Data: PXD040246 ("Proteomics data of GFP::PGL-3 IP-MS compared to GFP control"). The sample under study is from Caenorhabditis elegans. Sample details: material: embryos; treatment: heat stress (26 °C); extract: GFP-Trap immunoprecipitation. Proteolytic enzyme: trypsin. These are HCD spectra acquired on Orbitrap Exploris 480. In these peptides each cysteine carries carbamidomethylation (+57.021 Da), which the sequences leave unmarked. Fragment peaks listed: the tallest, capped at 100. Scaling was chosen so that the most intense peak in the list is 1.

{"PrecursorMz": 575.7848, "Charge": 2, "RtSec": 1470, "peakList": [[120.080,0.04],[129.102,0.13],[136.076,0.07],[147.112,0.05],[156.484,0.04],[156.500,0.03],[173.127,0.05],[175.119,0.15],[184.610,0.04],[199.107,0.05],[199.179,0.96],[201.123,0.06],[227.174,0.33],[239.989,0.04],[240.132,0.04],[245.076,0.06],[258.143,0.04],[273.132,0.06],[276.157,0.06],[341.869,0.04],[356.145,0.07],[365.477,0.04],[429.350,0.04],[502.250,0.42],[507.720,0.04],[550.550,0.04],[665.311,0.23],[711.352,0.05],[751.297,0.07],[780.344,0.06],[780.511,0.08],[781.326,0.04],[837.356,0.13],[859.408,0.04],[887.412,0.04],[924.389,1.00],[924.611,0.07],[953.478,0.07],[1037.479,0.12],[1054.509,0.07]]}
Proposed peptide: LLSGDYPEEK
Confidence in the match: confident
Alternatives: -
Mods: none | Theoretical neutral mass: 1149.5554 Da | Precursor mass error: -0.3 ppm | Intensity explained: 75% | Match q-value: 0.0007 | Protein: U6 snRNA-specific terminal uridylyltransferase (usip-1, Q23652) | Residues: 323-332 | Taxon: Caenorhabditis elegans
Interpreted peaks:
924.389 → y8
199.179 → a2
502.250 → y4
227.174 → b2
665.311 → y5
837.356 → y7
129.102 → y1-H2O
1037.479 → y9
136.076 → imm(Y)
356.145 → int(PEE)
276.157 → y2
201.123 → int(LS)
780.344 → y6
147.112 → y1
173.127 → int(LS-CO)
258.143 → y2-H2O